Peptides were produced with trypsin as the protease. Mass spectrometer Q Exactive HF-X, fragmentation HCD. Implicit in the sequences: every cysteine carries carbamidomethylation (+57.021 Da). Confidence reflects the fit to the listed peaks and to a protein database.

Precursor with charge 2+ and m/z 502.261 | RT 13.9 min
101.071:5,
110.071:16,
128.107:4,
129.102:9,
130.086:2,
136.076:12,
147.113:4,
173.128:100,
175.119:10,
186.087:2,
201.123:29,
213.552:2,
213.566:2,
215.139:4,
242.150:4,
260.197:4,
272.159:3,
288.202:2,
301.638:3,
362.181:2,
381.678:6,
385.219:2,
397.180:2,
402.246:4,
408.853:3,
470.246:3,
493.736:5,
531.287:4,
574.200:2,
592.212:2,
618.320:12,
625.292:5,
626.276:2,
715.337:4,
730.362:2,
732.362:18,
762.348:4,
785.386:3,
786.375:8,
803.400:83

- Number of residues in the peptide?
  Residues: 9.

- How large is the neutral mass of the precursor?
  From (m/z − 1.00728) × 2 we get 1002.507 Da.

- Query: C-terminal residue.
  Residue: arginine (R).

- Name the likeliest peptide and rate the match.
  TVANSENIR
ID confidence: 99%

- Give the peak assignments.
  - 173.128: a2
- 175.119: y1
- 186.087: internal AN
- 201.123: b2
- 272.159: b3
- 288.202: y2
- 385.219: y3-NH3
- 402.246: y3
- 531.287: y4
- 618.320: y5
- 715.337: y6-NH3
- 732.362: y6
- 785.386: y7-H2O
- 786.375: y7-NH3
- 803.400: y7